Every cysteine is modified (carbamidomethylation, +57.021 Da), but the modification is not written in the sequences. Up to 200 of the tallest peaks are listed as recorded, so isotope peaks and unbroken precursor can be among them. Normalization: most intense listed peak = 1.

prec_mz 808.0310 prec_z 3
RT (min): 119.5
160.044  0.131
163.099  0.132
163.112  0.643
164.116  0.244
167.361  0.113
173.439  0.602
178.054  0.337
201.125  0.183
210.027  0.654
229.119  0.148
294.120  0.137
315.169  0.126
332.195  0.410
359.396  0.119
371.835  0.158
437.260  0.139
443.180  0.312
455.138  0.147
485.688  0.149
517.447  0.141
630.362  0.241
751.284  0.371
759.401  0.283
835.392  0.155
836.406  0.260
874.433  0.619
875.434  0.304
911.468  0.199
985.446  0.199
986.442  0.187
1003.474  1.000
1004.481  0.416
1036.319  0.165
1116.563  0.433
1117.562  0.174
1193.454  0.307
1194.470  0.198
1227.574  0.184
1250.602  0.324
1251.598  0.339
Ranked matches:
1. VEEDDYPSEELLEDENAINAK - highly likely
PTMs: none
Molecular formula: C102H156N24O44
Theoretical neutral mass: 2421.0707 Da
Error: +0.2 ppm
Backbone bonds with an ion: 9 of 20
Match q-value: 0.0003
From protein: Transport and Golgi organization protein 1 homolog (MIA3, Q5JRA6)
Species: Homo sapiens
Residues whose order the peaks leave open: V1-E2, E3-Y6, P7-E10, N16-I18, N19-K21
Peaks accounted for:
1003.474,y9
874.433,y8
1116.563,y10
1004.481,y9 13C
332.195,y3
751.284,b6
443.180,int. PSEE
1193.454,b10
875.434,y8 13C
759.401,y7
836.406,y15^2
630.362,y6
201.125,a2
1117.562,y10 13C
229.119,b2
315.169,y3-NH3

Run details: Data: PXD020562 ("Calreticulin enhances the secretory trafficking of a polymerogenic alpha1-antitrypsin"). Taxon: Homo sapiens. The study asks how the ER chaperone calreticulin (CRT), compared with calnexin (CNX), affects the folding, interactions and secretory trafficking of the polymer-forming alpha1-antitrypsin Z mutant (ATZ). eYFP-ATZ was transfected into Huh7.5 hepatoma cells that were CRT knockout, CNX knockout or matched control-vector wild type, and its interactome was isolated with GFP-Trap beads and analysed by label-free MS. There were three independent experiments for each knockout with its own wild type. Conditions of this sample: strain: Huh7.5; material: hepatoma cells; treatment: transfected with eYFP-ATZ; extract: GFP-Trap pull-down of eYFP-ATZ. Digest: trypsin. Peptides were fragmented with HCD.